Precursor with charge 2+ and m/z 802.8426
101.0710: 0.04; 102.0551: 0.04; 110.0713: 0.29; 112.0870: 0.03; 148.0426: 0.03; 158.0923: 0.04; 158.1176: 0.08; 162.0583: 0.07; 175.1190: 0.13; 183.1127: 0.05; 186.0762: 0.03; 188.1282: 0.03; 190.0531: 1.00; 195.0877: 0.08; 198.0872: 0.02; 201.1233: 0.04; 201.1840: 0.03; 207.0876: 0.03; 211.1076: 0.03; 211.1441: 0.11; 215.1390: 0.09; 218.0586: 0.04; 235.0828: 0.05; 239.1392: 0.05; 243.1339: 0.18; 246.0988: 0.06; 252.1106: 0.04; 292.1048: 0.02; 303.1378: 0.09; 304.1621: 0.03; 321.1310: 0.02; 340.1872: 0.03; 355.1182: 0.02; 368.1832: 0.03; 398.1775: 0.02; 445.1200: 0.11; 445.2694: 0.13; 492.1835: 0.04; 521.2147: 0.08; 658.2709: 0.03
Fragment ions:
ion	m/z
y1+ +R	175.1190
y2+ +E	304.1621
y4+ +GC(cam)	521.2147
y5+ +H	658.2709
b1+ +(ac)-M(ox)	190.0531
b2+ +L	303.1378
y1-NH3+	158.0923
b2-CH4SO+	239.1392
b3-CH4SO+	368.1832
a1+	162.0583
internal HG	195.0877
internal LE-CO	215.1390
internal GC(cam)	218.0586
internal LE	243.1339
internal NH	252.1106
internal HGC(cam)	355.1182
Q immonium	101.0710
E immonium	102.0551
H immonium	110.0713
R-NH3 immonium	112.0870
Matches:
#1 (ac)-M(ox)LEVQSSNHGC(cam)ER (confident, 99%)
Modifications: acetylation on the N-terminus, oxidation on M1 and carbamidomethylation on C11; Theoretical neutral mass: 1603.6719 Da; Mass error: -0.8 ppm; Matched intensity: 71%; Bond coverage: 6 of 12; Protein match: Dual specificity protein phosphatase 12 (Dusp12, Q9JIM4); Neutral mass: 1603.671 Da; Residues whose order the peaks leave open: E3-N8, G10-C11

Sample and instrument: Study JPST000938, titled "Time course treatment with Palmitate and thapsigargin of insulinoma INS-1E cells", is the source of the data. Biological source: Rattus rattus. Recorded for this sample: material: INS-1E insulinoma cells; strain: INS-1E. Cleaved with trypsin. The instrument in this experiment was LTQ Orbitrap Velos; ions were fragmented by HCD.